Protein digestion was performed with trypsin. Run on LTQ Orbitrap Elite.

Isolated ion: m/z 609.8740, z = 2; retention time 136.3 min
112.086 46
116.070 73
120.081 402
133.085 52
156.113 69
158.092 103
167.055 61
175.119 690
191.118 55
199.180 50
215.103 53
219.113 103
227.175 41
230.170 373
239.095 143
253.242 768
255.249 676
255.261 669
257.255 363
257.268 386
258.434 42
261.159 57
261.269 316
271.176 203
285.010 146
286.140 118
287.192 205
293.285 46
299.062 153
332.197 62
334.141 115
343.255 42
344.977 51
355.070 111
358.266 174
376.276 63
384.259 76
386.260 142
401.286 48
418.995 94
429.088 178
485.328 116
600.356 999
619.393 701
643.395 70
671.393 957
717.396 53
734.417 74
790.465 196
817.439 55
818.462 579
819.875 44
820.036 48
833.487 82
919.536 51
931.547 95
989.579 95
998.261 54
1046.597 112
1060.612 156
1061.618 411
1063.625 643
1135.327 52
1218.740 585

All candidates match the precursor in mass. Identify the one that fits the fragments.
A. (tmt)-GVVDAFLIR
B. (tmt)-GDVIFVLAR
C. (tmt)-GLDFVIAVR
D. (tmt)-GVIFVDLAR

Selected: A, (tmt)-GVVDAFLIR. Matched b and y ions: 12 for A, 2 for B, 2 for C and 4 for D.

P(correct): 0.99
Peaks accounted for:
- y1, 175.119
- y3, 401.286
- y5, 619.393
- y6, 734.417
- y7, 833.487
- b1, 287.192
- b2, 386.260
- b3, 485.328
- b4, 600.356
- b5, 671.393
- b6, 818.462
- b7, 931.547
- y1-NH3, 158.092
- y2-NH3, 271.176
- y3-NH3, 384.259
- y6-NH3, 717.396
- a2, 358.266
- a5, 643.395
- a6, 790.465
- prec, 1218.740
- internal AF-CO, 191.118
- internal LI-CO, 199.180
- internal VD, 215.103
- internal AF, 219.113
- internal LI, 227.175
- internal FL, 261.159
- internal VDA, 286.140
- internal AFL, 332.197
- internal DAF, 334.141
- imm R-NH3, 112.086
- imm F, 120.081
- whole tag, 230.170